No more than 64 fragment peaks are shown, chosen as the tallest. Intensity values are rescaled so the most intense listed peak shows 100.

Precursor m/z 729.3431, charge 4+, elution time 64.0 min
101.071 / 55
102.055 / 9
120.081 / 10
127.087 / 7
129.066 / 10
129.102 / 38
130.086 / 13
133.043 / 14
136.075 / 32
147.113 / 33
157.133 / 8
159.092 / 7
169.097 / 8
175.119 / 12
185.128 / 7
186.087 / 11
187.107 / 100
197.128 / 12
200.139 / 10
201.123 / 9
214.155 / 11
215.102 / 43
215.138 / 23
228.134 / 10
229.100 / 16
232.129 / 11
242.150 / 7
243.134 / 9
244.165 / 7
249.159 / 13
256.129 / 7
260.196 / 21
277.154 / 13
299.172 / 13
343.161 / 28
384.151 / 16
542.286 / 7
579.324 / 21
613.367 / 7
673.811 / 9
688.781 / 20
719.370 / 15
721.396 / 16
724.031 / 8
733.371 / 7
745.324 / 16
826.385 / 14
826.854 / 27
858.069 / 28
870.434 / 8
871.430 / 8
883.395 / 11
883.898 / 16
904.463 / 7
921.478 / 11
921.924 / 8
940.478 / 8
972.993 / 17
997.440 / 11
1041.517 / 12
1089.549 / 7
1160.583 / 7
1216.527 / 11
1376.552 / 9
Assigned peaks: [(147.11, "y1 +K"), (260.20, "y2 +I"), (733.37, "y6"), (870.43, "y7 +H"), (1216.53, "y10 +GEC(+57.02)"), (1376.55, "y11 +C(+57.02)"), (688.78, "y11++"), (745.32, "y12++ +I"), (826.85, "y13++ +Y"), (883.40, "y14++ +I"), (997.44, "y16++ +PM"), (858.07, "y21+++"), (215.10, "b2 +DV"), (343.16, "b3 +Q"), (921.48, "b8"), (129.10, "y1-H2O"), (130.09, "y1-NH3"), (187.11, "a2"), (200.14, "internal-VQ-CO"), (215.14, "internal-EI-CO"), (228.13, "internal-VQ"), (229.10, "internal-PM"), (243.13, "internal-EI"), (249.16, "internal-IY-CO"), (277.15, "internal-IY"), (579.32, "internal-PPKQQ"), (101.07, "immonium Q"), (102.06, "immonium E"), (133.04, "immonium C(cam)"), (136.08, "immonium Y"), (871.43, "y7 M+1"), (883.90, "y14++ M+1")]
Possible identities:
- DVQPPKQQPMIYIC(+57.02)GEC(+57.02)HTENEIK, probability 99%
Chemical formula: C124H196N34O41S3
Mass error: -0.9 ppm
Protein: DNA-directed RNA polymerases I, II, and III subunit RPABC4 (POLR2K, P53803)
Order taken from the database: D1-V2, P4-Q8, P9-M10, G15-C17, T19-E22

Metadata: The origin of the sample is Homo sapiens. Sample conditions: method: strong cation exchange fractionation; extract: strong cation exchange peptide fraction; fraction: SCX fraction 4. The protease used was trypsin. The method of fragmentation was HCD.